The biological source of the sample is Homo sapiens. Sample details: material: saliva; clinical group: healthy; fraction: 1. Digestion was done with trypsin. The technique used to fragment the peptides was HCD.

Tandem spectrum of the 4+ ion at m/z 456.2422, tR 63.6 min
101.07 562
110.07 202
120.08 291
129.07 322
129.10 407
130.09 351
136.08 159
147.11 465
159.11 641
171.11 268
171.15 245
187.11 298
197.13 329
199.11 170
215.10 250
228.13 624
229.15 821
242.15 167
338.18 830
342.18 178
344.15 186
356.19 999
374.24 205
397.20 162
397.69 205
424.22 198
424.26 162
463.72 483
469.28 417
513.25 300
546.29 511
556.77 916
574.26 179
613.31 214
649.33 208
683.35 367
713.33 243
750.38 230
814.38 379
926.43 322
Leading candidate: VQQLQISVDQHGDNLK
Probability: 99%
PTMs: none; Formula: C77H128N24O27; Calculated monoisotopic mass: 1820.9381 Da; Precursor mass error: +0.9 ppm; Share of listed intensity explained: 70%; Protein: Keratin, type II cytoskeletal 4 (KRT4, P19013); Species: Homo sapiens
Peak assignments:
101.07 562 immonium Q
110.07 202 immonium H
120.08 291 ?
129.07 322 ?
129.10 407 y1-H2O
130.09 351 y1-NH3
136.08 159 ?
147.11 465 y1
159.11 641 internal-SV-CO
171.11 268 ?
171.15 245 ?
187.11 298 internal-SV
197.13 329 ?
199.11 170 ?
215.10 250 internal-VD
228.13 624 b2
229.15 821 ?
242.15 167 internal-QL
338.18 830 b3-H2O
342.18 178 y6²⁺
344.15 186 ?
356.19 999 b3
374.24 205 y3
397.20 162 y7-H2O²⁺
397.69 205 y7-NH3²⁺
424.22 198 ?
424.26 162 ?
463.72 483 y8²⁺
469.28 417 b4
513.25 300 y9²⁺
546.29 511 y5
556.77 916 y10²⁺
574.26 179 ?
613.31 214 y11²⁺
649.33 208 ?
683.35 367 y6
713.33 243 ?
750.38 230 ?
814.38 379 ?
926.43 322 y8